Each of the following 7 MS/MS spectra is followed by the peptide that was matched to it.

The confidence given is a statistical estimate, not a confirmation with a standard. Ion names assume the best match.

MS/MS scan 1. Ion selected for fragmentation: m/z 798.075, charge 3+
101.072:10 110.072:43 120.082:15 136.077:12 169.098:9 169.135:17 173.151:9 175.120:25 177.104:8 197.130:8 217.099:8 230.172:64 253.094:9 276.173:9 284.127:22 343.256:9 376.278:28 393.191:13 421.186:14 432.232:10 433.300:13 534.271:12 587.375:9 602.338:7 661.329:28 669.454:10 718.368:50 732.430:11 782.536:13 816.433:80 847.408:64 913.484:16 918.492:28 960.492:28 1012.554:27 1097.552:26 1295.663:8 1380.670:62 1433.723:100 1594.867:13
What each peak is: 101.072 is immonium Q | 110.072 is immonium H | 169.098 is PA internal | 169.135 is VP-CO internal | 175.120 is y1 | 197.130 is VP internal | 230.172 is tag ion | 253.094 is DH internal | 284.127 is PAD internal | 421.186 is PADH internal | 432.232 is b2 | 534.271 is PADHL internal | 602.338 is b4 | 661.329 is y6 | 816.433 is b6 | 847.408 is y7 | 913.484 is b7 | 960.492 is y8 | 1012.554 is b8 | 1097.552 is y9 | 1295.663 is b11 | 1380.670 is y12
Peptide: (+229.16)-DSLGDVPVPADHLWGAQTER
Conf.: 0.99
Alternative assignments: -
Mods: a TMT 6/10/11-plex tag on the N-terminus | Calculated mass: 2391.2022 Da | Observed mass: 2391.203 Da | Order taken from the database: D1-S2, L3-G4, D5-V6, P9-D11, G15-E19

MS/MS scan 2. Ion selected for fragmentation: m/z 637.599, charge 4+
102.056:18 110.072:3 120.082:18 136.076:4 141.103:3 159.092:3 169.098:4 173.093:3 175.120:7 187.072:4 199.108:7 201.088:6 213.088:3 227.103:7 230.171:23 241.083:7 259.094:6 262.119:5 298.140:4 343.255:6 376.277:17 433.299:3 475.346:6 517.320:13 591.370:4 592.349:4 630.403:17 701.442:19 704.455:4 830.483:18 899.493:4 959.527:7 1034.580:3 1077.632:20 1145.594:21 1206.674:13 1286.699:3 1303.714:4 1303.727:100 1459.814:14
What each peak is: 102.056 is immonium E | 173.093 is AT internal | 187.072 is EG internal | 199.108 is PE-CO internal | 201.088 is AE internal | 227.103 is PE internal | 230.171 is tag ion | 241.083 is EE-H2O internal | 259.094 is EE internal | 298.140 is PEA internal | 343.255 is b1 | 376.277 is y1 | 517.320 is b3 | 630.403 is b4 | 701.442 is b5 | 830.483 is b6 | 959.527 is b7 | 1077.632 is y7 | 1145.594 is b9 | 1206.674 is y8 | 1286.699 is y9-NH3 | 1303.727 is y9 | 1459.814 is y11
Peptide: (+229.16)-LSSIAEEEGVPEATEMIRK(+229.16)
Conf.: 0.99
Alternative assignments: -
Mods: a TMT 6/10/11-plex tag on the N-terminus and a TMT 6/10/11-plex tag on K19 | Calculated mass: 2546.3667 Da | Observed mass: 2546.367 Da | Order taken from the database: A13-R18

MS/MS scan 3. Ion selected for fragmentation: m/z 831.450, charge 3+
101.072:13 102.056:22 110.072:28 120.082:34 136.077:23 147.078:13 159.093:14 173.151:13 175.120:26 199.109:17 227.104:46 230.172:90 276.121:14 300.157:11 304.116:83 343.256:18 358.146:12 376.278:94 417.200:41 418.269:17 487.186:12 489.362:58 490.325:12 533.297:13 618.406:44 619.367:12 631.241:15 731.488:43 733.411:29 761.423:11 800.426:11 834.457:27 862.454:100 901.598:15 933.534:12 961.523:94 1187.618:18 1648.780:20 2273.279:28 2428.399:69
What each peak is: 101.072 is immonium Q | 102.056 is immonium E | 120.082 is immonium F | 199.109 is PE-CO internal | 227.104 is PE internal | 230.172 is tag ion | 343.256 is b1 | 376.278 is y1 | 489.362 is y2 | 490.325 is b2 | 618.406 is y3 | 619.367 is b3 | 631.241 is PEM(+15.99)EQ internal | 731.488 is y4 | 733.411 is b4 | 834.457 is a5 | 862.454 is b5 | 901.598 is y6 | 933.534 is a6 | 961.523 is b6 | 1187.618 is b8 | 1648.780 is b12
Peptide: (+229.16)-LFENEVPEM(+15.99)EQGLLEIK(+229.16)
Conf.: 0.99
Alternative assignments: -
Mods: a TMT 6/10/11-plex tag on the N-terminus, oxidation on M9 and a TMT 6/10/11-plex tag on K17 | Calculated mass: 2491.3286 Da | Observed mass: 2491.328 Da | Order taken from the database: P7-E8, M9-Q11

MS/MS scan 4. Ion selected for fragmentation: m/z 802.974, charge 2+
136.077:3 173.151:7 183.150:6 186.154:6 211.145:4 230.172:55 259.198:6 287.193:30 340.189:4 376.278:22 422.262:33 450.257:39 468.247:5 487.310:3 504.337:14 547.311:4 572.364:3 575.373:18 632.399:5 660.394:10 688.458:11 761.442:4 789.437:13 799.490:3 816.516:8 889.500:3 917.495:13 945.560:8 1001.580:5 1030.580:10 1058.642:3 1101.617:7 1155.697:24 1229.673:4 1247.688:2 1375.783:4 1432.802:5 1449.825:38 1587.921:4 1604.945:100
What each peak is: 136.077 is immonium Y | 183.150 is PI-CO internal | 211.145 is PI internal | 230.172 is tag ion | 259.198 is a1 | 287.193 is b1 | 340.189 is PIE internal | 376.278 is y1 | 422.262 is a2 | 450.257 is b2 | 468.247 is PIEQ internal | 487.310 is y2-NH3 | 504.337 is y2 | 547.311 is b3 | 575.373 is y3 | 632.399 is a4 | 660.394 is b4 | 688.458 is y4 | 761.442 is a5 | 789.437 is b5 | 799.490 is y5-NH3 | 816.516 is y5 | 889.500 is a6 | 917.495 is b6 | 945.560 is y6 | 1030.580 is b7 | 1058.642 is y7 | 1101.617 is b8 | 1155.697 is y8 | 1229.673 is b9 | 1604.945 is parent
Peptide: (+229.16)-GYPIEQLAQK(+229.16)
Conf.: 0.99
Alternative assignments: -
Mods: a TMT 6/10/11-plex tag on the N-terminus and a TMT 6/10/11-plex tag on K10 | Calculated mass: 1603.9339 Da | Observed mass: 1603.933 Da | Order taken from the database: none

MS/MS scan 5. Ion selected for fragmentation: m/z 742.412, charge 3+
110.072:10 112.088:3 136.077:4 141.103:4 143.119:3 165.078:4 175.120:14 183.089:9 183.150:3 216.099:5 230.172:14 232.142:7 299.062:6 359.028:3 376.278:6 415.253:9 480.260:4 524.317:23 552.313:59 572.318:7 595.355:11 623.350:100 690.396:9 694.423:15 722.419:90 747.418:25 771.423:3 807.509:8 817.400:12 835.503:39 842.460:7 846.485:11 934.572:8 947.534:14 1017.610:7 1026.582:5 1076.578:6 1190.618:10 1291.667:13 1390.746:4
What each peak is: 110.072 is immonium H | 112.088 is immonium R-NH3 | 136.077 is immonium Y | 175.120 is y1 | 216.099 is TN internal | 230.172 is tag ion | 415.253 is b2 | 480.260 is y4 | 524.317 is a3 | 552.313 is b3 | 595.355 is a4 | 623.350 is b4 | 690.396 is y6 | 694.423 is a5 | 722.419 is b5 | 747.418 is y7 | 807.509 is a6 | 835.503 is b6 | 846.485 is y8 | 934.572 is b7 | 947.534 is y9 | 1017.610 is b8-H2O | 1076.578 is y10 | 1190.618 is y11 | 1291.667 is y12 | 1390.746 is y13
Peptide: (+229.16)-GQHAVIVTNETVGPLYAAR
Conf.: 0.99
Alternative assignments: -
Mods: a TMT 6/10/11-plex tag on the N-terminus | Calculated mass: 2224.2167 Da | Observed mass: 2224.214 Da | Order taken from the database: G1-Q2, P14-L15, Y16-A18

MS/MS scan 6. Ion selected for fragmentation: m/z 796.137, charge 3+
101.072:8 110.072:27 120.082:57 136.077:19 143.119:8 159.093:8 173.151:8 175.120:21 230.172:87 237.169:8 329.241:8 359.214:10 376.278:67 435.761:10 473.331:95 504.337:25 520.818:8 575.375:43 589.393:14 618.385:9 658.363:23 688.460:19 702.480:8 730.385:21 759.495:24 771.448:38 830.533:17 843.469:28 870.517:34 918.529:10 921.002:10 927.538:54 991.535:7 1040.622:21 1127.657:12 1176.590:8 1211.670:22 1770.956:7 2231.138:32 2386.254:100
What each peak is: 101.072 is immonium Q | 230.172 is tag ion | 359.214 is b1 | 376.278 is y1 | 504.337 is y2 | 575.375 is y3 | 658.363 is b4 | 688.460 is y4 | 759.495 is y5 | 771.448 is b5 | 830.533 is y6 | 870.517 is b6 | 927.538 is b7 | 1040.622 is b8 | 1127.657 is b9
Peptide: (+229.16)-EEGILVGISSGATLAAIAQK(+229.16)
Conf.: 0.99
Alternative assignments: -
Mods: a TMT 6/10/11-plex tag on the N-terminus and a TMT 6/10/11-plex tag on K20 | Calculated mass: 2385.3885 Da | Observed mass: 2385.389 Da | Order taken from the database: E2-I4, S10-L14

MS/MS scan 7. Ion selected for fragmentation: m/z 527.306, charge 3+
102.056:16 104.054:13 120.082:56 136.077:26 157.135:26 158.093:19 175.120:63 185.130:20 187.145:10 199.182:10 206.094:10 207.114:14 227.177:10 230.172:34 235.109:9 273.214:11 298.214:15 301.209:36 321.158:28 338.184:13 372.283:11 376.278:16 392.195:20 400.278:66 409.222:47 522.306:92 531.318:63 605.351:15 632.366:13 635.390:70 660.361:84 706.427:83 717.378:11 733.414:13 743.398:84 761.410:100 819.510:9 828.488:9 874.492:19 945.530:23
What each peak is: 102.056 is immonium E | 104.054 is immonium M | 136.077 is immonium Y | 157.135 is LA-CO internal | 158.093 is y1-NH3 | 175.120 is y1 | 185.130 is LA internal | 199.182 is II-CO internal | 207.114 is AY-CO internal | 227.177 is II internal | 230.172 is tag ion | 235.109 is AY internal | 273.214 is a1 | 298.214 is LAI internal | 301.209 is b1 | 321.158 is y2-NH3 | 338.184 is y2 | 372.283 is a2 | 392.195 is y3-NH3 | 400.278 is b2 | 409.222 is y3 | 522.306 is y4 | 531.318 is b3 | 632.366 is a4 | 635.390 is y5 | 660.361 is b4 | 706.427 is y6 | 733.414 is a5 | 743.398 is b5-H2O | 761.410 is b5 | 819.510 is y7 | 874.492 is b6 | 945.530 is b7
Peptide: (+229.16)-AVMETLAIIAYR
Conf.: 0.99
Alternative assignments: -
Mods: a TMT 6/10/11-plex tag on the N-terminus | Calculated mass: 1578.9006 Da | Observed mass: 1578.896 Da | Order taken from the database: none

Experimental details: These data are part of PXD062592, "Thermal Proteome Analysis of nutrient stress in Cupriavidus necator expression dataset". The sample was sourced from Cupriavidus necator H16. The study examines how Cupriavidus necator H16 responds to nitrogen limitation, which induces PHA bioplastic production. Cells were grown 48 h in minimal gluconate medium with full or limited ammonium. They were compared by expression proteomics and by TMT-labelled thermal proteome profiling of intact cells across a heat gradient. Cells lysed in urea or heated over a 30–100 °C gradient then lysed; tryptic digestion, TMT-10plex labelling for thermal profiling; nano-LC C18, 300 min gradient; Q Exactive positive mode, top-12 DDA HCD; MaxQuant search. Cleaved with trypsin. Spectra were acquired on Q Exactive. Fragment m/z values are singly charged equivalents where a charge could be assigned, and as recorded otherwise.